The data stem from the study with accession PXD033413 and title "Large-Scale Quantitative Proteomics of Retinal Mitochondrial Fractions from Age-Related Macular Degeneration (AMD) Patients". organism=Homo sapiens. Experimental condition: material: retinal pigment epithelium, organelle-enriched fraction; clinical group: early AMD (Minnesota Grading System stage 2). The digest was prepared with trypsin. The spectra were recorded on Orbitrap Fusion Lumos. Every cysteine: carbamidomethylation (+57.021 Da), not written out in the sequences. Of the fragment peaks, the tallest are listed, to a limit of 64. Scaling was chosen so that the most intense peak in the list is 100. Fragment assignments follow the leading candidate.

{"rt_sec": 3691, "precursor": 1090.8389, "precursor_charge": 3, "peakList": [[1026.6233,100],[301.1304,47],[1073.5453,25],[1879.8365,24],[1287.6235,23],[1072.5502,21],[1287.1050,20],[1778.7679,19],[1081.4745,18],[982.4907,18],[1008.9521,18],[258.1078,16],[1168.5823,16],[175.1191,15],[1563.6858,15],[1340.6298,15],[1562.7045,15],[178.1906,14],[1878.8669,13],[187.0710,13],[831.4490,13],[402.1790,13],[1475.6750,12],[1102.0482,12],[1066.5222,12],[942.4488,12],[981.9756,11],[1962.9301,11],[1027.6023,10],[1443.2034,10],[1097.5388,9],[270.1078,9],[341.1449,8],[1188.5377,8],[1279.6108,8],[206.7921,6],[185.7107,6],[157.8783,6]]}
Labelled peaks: 175.1191 is y1; 187.0710 is b2; 258.1078 is b3; 270.1078 is int. GPD; 341.1449 is int. AGPD; 981.9756 is y19 2+; 1097.5388 is y10; 1168.5823 is y11; 1287.1050 is y27 2+; 1340.6298 is y13; 1475.6750 is b18; 1962.9301 is y19
Leading candidate: DAAAGPDVGAAGDAPAPAPNKDGDAGVGSGHWELR picked at isotope +1 (confidence 0.50)
Measured neutral mass: 3269.495 Da (M+1 peak)